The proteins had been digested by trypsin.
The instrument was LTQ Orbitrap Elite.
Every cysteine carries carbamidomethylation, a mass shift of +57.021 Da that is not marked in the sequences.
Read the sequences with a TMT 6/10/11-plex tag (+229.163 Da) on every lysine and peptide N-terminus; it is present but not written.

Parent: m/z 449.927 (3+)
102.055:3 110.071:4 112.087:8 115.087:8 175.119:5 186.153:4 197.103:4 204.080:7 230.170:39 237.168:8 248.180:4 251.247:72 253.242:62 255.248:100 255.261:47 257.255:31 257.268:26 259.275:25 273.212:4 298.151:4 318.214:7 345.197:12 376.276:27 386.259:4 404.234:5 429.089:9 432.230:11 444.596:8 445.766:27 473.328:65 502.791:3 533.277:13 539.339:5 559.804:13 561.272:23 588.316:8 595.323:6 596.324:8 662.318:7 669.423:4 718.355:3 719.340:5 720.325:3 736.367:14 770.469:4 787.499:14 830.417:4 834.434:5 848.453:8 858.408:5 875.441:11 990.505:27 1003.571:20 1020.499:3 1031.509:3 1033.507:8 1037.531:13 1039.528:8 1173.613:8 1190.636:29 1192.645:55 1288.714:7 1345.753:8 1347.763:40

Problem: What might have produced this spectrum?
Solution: DSETGRPK, probability 99%

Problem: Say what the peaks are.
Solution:
y1: 376.276
y2: 473.328
y2^2+: 237.168
y5: 787.499
y7: 1003.571
b1: 345.197
b2: 432.230
b3: 561.272
b4: 662.318
b5: 719.340
b6: 875.441
y4-17: 669.423
y5-17: 770.469
b6-17: 858.408
a2: 404.234
a3: 533.277
precursor: 1347.763
Imm-E: 102.055
Imm-R-17: 112.087
intact tag: 230.170

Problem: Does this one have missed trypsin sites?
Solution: The peptide contains none.

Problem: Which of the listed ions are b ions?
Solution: b1, b2, b3, b4, b5 and b6.

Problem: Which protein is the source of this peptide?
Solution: peptidylprolyl isomerase (A0A3Q2CRC5), residues 420 to 427.